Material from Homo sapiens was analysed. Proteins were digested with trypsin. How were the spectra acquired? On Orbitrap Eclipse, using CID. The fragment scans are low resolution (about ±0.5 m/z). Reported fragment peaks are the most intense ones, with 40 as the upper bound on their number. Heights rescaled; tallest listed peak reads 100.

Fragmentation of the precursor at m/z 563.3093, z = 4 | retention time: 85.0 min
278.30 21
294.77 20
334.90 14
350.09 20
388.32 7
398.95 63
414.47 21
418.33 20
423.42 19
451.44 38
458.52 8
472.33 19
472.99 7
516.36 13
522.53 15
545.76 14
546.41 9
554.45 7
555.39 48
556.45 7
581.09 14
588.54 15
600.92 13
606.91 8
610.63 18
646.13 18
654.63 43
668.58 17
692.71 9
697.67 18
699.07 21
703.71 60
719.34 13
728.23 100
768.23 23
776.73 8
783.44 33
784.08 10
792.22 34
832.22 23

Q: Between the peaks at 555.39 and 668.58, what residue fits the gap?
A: A gap of 113.19 fits leucine or isoleucine (L/I), residue mass 113.08.

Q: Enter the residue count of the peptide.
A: 13 residues.

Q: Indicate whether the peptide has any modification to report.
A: Affirmative: a TMTpro tag on the N-terminus and a TMTpro tag on K13.

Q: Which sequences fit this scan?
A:
1. (tmtpro)-LHIQFFEADEQHK(tmtpro)	0.99

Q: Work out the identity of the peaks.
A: y9(2+) 728.23 | b4(2+) 398.95 | b9(2+) 703.71 | b2 555.39 | y8(2+) 654.63 | y1 451.44 | y10(2+) 792.22 | b11(2+) 832.22 | b10(2+) 768.23 | b2(2+) 278.30 | b1 418.33 | y2(2+) 294.77 | y4(2+) 423.42 | b7(2+) 610.63 | b8(2+) 646.13 | b3 668.58 | y2 588.54 | y7(2+) 581.09 | b3(2+) 334.90 | y6(2+) 516.36 | b2 M+1 556.45

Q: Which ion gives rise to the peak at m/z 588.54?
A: The m/z 588.54 peak is y2, meaning the last 2 residues (HK), charge 1+.

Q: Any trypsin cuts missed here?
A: There are none.

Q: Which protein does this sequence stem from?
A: Protein phosphatase 1 regulatory subunit 21 (PPP1R21, Q6ZMI0), residues 122 to 134.